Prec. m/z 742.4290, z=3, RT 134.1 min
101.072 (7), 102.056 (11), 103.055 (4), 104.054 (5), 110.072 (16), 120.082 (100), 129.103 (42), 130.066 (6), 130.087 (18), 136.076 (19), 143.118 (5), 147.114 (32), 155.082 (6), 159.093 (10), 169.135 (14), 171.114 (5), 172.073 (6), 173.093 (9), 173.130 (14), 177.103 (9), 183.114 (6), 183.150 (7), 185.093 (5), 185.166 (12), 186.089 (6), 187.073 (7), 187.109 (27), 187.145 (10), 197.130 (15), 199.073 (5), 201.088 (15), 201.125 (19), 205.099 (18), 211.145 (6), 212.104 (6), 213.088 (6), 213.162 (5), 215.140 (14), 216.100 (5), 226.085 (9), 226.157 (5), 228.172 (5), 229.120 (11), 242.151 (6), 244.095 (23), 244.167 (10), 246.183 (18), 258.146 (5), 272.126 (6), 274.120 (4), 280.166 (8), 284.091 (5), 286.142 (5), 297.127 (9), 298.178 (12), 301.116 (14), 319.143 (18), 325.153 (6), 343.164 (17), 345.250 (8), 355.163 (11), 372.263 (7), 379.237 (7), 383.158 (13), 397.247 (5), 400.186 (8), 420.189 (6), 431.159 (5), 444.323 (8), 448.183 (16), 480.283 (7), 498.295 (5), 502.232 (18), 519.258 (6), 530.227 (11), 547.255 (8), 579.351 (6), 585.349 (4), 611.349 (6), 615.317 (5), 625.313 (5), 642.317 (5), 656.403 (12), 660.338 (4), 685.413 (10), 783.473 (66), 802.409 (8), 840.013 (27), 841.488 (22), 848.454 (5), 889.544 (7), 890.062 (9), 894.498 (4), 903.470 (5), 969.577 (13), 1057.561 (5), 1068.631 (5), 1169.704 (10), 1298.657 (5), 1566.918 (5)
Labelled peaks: 147.114 [y1 +K], 246.183 [y2 +V], 345.250 [y3 +V], 173.130 [y3 2+], 444.323 [y4 +V], 656.403 [y6 +PD], 841.488 [y8 +GQ], 969.577 [y9 +K], 1169.704 [y11 +TV], 585.349 [y11 2+], 685.413 [y13 2+ +TV], 783.473 [y15 2+ +PV], 840.013 [y16 2+ +I], 889.544 [y17 2+ +V], 205.099 [b2 +FG], 319.143 [b3 +N], 448.183 [b4 +E], 547.255 [b5 +V], 660.338 [b6 +I], 129.103 [y1-H2O], 130.087 [y1-NH3], 228.172 [y2-H2O], 431.159 [b4-NH3], 530.227 [b5-NH3], 177.103 [a2], 420.189 [a4], 519.258 [a5], 169.135 [int. PV-CO], 172.073 [int. GN], 183.114 [int. VT-H2O], 183.150 [int. IP-CO], 185.093 [int. PD-CO], 185.166 [int. VI-CO], 186.089 [int. GQ], 197.130 [int. PV], 201.125 [int. VT], 211.145 [int. IP], 213.088 [int. PD], 213.162 [int. VI], 216.100 [int. NE-CO], 226.085 [int. NE-H2O], 229.120 [int. EV], 244.095 [int. NE], 280.166 [int. PVT-H2O], 298.178 [int. PVT], 301.116 [int. GNE], 325.153 [int. NEV-H2O], 343.164 [int. NEV], 397.247 [int. PVTV], 400.186 [int. GNEV], 498.295 [int. PVTVT], 101.072 [Imm-Q], 102.056 [Imm-E], 120.082 [Imm-F]
Top candidate: FGNEVIPVTVTVKGQPDVVVK
Confidence in the match: very high, 99%
Molecular formula: C102H169N25O30
Monoisotopic mass: 2224.2467 Da
Explained intensity: 68%
Bond coverage: 14 of 20
Organism: Homo sapiens

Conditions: Sample: Homo sapiens. The sample: method: Q Exactive, LC-MS/MS. Digestion of the proteins employed trypsin. Fragmentation mode: HCD.